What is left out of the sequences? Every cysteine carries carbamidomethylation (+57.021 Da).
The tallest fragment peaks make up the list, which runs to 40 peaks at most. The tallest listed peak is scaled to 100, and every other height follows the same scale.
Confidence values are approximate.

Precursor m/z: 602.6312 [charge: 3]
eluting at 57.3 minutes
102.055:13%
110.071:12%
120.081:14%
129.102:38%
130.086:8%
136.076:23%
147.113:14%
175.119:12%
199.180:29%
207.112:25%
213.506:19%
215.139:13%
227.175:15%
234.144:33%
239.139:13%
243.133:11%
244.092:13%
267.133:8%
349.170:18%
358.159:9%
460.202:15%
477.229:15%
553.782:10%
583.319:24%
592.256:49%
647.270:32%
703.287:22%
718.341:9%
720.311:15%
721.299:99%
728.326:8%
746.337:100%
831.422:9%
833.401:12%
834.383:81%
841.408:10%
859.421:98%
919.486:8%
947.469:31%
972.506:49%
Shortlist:
1. KMEEEVLLLEDQN(+0.98)SK | 0.98
Modifications: deamidation on N13
Calculated monoisotopic mass: 1804.8764 Da
Error: -2.6 ppm
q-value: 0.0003
Source protein: Myosin-10 (Myh10, Q61879)
Position in protein: 982-996
Protein's organism: Mus musculus
Identified fragments:
102.055:13% imm. E
110.071:12% ?
120.081:14% ?
129.102:38% y(1)-H2O
130.086:8% y(1)-NH3
136.076:23% ?
147.113:14% y(1)
175.119:12% ?
199.180:29% internal LL-CO
207.112:25% ?
213.506:19% ?
215.139:13% internal LE-CO
227.175:15% internal LL
234.144:33% y(2)
239.139:13% ?
243.133:11% internal LE
244.092:13% internal DQ
267.133:8% ?
349.170:18% y(3)
358.159:9% internal EEV
460.202:15% y(4)-NH3
477.229:15% y(4)
553.782:10% ?
583.319:24% ?
592.256:49% y(5)
647.270:32% b(5)
703.287:22% y(6)-H2O
718.341:9% a(6)
720.311:15% ?
721.299:99% y(6)
728.326:8% b(6)-H2O
746.337:100% b(6)
831.422:9% a(7)
833.401:12% ?
834.383:81% y(7)
841.408:10% b(7)-H2O
859.421:98% b(7)
919.486:8% ?
947.469:31% y(8)
972.506:49% b(8)

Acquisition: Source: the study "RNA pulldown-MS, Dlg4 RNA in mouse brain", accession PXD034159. Sample organism: Mus musculus. Sample details: material: brain lysate; extract: RNA pulldown eluate (biotin elution). The proteins underwent trypsin digestion. Measurements were performed with Q Exactive HF as the instrument.